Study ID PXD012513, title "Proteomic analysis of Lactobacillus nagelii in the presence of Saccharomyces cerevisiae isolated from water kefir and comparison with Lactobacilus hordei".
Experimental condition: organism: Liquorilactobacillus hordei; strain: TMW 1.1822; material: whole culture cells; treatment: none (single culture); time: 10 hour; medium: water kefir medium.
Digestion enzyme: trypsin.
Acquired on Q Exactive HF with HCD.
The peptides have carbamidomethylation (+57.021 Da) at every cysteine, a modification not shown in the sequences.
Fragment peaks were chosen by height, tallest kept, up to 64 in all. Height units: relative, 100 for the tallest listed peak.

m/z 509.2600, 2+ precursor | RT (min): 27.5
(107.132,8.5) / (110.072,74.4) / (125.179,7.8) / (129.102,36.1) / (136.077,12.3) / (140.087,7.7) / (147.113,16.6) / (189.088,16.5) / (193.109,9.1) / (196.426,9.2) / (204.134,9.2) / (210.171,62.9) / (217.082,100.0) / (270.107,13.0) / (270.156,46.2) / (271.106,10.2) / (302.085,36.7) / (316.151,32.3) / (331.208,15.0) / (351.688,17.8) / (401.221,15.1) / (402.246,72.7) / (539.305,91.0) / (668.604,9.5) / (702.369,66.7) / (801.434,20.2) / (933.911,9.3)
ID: SEVYHAVGR (99%)
Modified residues: none; Molecular formula: C44H68N14O14; Calculated mass: 1016.5039 Da; Backbone bonds with an ion: 5 of 8; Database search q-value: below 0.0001; Neutral mass: 1016.505 Da; Order taken from the database: S1-E2, V7-R9
Peak annotations: y3 (331.208); y4 (402.246); y5 (539.305); y5++ (270.156); y6 (702.369); y6++ (351.688); y7 (801.434); y7++ (401.221); b2 (217.082); b3 (316.151); a2 (189.088); Imm-H (110.072); Imm-Y (136.077)